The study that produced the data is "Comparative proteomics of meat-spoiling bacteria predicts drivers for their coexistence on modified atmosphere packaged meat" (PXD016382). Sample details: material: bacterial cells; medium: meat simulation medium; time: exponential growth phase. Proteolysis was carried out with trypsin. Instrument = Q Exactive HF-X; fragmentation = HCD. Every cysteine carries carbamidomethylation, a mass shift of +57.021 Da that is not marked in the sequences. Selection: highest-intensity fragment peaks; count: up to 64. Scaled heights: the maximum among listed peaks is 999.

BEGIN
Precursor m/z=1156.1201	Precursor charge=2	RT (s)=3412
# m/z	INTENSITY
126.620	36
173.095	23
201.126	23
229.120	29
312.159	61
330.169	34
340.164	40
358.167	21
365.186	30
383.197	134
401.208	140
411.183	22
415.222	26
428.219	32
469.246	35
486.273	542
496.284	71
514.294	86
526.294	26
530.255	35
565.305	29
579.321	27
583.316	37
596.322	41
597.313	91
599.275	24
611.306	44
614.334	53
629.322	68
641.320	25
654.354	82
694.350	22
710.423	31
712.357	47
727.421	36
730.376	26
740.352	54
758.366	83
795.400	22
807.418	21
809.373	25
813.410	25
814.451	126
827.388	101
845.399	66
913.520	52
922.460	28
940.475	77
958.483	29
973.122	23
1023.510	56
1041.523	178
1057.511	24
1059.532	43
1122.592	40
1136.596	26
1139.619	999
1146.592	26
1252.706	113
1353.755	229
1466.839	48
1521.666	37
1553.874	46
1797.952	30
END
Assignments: 486.27 (y4+); 614.33 (y5+ +Q); 727.42 (y6+ +L); 814.45 (y7+ +S); 913.52 (y8+ +V); 1139.62 (y10+ +PE); 1252.71 (y11+ +I); 1353.76 (y12+ +T); 1466.84 (y13+ +I); 1553.87 (y14+ +S); 1797.95 (y16+ +DE); 229.12 (b2+ +EV); 330.17 (b3+ +T); 401.21 (b4+ +A); 514.29 (b5+ +L); 629.32 (b6+ +D); 758.37 (b7+ +E); 845.40 (b8+ +S); 958.48 (b9+ +I); 1059.53 (b10+ +T); 469.25 (y4-NH3+); 1122.59 (y10-NH3+); 312.16 (b3-H2O+); 383.20 (b4-H2O+); 496.28 (b5-H2O+); 611.31 (b6-H2O+); 740.35 (b7-H2O+); 827.39 (b8-H2O+); 940.48 (b9-H2O+); 1041.52 (b10-H2O+); 201.13 (a2+); 173.10 (TA internal); 340.16 (QPN internal); 358.17 (LDE internal); 526.29 (PEVSL internal); 654.35 (PEVSLQ internal)
Sequence: EVTALDESITIPEVSLQPNQK
Assignment confidence: near certain
Competing matches: none
Molecular formula: C100H167N25O37
Calculated monoisotopic mass: 2310.1955 Da
Error: +13.1 ppm
Matched intensity: 81%
Cleavages seen: 15 of 20
Observed mass: 2310.226 Da
Residues the ladder does not order: E1-V2, P12-E13, P18-K21